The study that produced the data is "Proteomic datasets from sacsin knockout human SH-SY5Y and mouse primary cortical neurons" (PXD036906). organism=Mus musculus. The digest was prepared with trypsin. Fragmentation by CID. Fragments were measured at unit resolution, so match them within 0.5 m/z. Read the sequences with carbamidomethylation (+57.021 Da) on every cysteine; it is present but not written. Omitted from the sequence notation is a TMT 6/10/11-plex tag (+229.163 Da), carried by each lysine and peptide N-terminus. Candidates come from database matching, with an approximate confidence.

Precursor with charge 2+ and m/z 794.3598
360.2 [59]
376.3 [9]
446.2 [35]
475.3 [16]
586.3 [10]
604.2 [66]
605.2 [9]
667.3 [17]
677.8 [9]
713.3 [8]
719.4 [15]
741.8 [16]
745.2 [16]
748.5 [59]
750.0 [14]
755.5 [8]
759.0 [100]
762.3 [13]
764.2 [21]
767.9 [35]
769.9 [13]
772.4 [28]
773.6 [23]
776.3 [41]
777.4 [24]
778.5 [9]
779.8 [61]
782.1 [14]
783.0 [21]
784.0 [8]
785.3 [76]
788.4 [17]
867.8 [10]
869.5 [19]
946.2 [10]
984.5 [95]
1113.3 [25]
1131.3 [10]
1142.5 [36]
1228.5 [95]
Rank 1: TDFFEDEN[Deamidated]GQR - 99%
Modifications: deamidation on N8
Theoretical neutral mass: 1586.7052 Da
Error: -0.1 ppm
Matched intensity: 47%
Bonds covered: 5 of 10
Order not fixed by the main ion series: T1-D2, F3-E5, G9-R11
Assignments: 1228.5 = b8; 984.5 = b6; 785.3 = p-H2O++; 604.2 = y5; 360.2 = y3; 1142.5 = y9; 446.2 = b2; 1113.3 = b7; 869.5 = b5; 475.3 = y4; 719.4 = y6; 586.3 = y5-H2O; 605.2 = y5 isotope